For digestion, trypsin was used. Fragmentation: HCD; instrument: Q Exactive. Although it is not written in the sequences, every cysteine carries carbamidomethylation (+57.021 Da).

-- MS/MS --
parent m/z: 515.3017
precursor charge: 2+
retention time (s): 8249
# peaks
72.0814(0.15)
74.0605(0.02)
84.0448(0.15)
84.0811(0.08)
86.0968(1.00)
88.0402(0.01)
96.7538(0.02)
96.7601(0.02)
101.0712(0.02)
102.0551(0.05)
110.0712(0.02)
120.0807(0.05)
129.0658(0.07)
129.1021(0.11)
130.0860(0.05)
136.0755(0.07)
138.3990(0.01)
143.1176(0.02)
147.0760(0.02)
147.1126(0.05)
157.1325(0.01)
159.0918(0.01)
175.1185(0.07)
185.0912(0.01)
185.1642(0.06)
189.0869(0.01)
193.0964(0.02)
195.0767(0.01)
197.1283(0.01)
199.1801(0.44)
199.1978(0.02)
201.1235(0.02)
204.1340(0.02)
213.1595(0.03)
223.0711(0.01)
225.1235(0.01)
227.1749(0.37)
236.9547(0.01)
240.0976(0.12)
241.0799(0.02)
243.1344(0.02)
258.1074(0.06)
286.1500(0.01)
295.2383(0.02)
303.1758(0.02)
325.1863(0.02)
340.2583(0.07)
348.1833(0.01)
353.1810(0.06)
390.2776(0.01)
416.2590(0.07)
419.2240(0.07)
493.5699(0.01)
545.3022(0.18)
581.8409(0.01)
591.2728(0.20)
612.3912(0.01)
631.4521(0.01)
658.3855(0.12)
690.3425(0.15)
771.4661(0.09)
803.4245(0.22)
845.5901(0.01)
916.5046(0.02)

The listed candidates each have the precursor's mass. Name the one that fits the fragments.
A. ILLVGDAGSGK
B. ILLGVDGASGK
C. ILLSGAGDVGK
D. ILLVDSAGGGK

Option A: ILLVGDAGSGK. Matching the b and y ions to the spectrum gives 10 for A, 8 for B, 7 for C and 8 for D.

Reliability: high, 99%
Peak identities: 86.0968 (Imm-L/I) | 199.1801 (a2) | 227.1749 (b2) | 803.4245 (y9) | 591.2728 (y7) | 72.0814 (Imm-V) | 690.3425 (y8) | 129.1021 (y1-H2O) | 84.0811 (Imm-K-NH3) | 129.0658 (internal AG) | 419.2240 (y5) | 340.2583 (b3) | 185.1642 (internal LV-CO) | 147.1126 (y1) | 130.0860 (y1-NH3) | 213.1595 (internal LV) | 101.0712 (internal AG-CO) | 204.1340 (y2) | 916.5046 (y10) | 348.1833 (y4) | 88.0402 (Imm-D)